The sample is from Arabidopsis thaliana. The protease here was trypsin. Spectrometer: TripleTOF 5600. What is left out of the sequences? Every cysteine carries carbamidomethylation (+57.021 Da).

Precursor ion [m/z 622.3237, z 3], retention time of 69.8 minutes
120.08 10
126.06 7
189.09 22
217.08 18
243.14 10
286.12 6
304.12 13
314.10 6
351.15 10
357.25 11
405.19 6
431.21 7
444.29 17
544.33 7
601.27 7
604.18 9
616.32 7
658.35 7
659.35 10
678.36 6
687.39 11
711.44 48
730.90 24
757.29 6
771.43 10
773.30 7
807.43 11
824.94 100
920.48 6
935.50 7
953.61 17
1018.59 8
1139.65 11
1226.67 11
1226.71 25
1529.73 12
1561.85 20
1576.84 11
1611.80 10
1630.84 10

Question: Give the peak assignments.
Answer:
mz,ion
189.09,a2
217.08,b2
357.25,y3
444.29,y4
616.32,precursor-H2O(3+)
687.39,y12(2+)
711.44,y7
730.90,y13(2+)
824.94,y15(2+)
1139.65,y10
1226.67,y11
1561.85,y14
1630.84,y15-H2O

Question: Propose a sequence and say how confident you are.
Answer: SESTSFSWNKPGISPLK
P(correct): 99%